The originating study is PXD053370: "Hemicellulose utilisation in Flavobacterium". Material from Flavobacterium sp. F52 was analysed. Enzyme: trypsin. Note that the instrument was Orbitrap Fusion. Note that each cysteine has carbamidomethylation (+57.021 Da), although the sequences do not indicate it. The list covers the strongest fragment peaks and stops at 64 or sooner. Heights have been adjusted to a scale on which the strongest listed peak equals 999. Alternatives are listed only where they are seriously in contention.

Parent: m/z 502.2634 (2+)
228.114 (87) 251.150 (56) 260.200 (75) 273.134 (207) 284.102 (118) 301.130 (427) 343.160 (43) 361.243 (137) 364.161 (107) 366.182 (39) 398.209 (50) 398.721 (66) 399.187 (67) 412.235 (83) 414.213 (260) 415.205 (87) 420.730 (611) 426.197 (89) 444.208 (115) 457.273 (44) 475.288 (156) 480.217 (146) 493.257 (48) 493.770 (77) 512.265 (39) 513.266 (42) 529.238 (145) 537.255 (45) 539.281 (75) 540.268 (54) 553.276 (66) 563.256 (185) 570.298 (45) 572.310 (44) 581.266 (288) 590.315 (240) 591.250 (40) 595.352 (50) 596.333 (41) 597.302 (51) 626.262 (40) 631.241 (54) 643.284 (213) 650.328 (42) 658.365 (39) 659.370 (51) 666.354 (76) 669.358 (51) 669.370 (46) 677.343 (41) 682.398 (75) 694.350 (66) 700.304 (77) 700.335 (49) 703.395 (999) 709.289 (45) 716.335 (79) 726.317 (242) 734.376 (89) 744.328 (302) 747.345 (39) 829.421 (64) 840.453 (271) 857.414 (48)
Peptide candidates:
#1 YHLDNTLK | 99%
Mass error: -1.2 ppm
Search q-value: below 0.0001
Precursor neutral mass: 1002.512 Da
Order taken from the database: none
Fragment ions: 251.150: internal HL; 260.200: y2; 273.134: a2; 301.130: b2; 343.160: internal LDN; 361.243: y3; 364.161: b6-NH3^2; 414.213: b3; 420.730: y7^2; 444.208: internal LDNT; 457.273: y4-H2O; 475.288: y4; 480.217: internal HLDN; 493.257: parent-H2O^2; 529.238: b4; 572.310: y5-H2O; 590.315: y5; 626.262: b5-NH3; 643.284: b5; 703.395: y6; 716.335: a6; 726.317: b6-H2O; 744.328: b6; 829.421: a7; 840.453: y7; 857.414: b7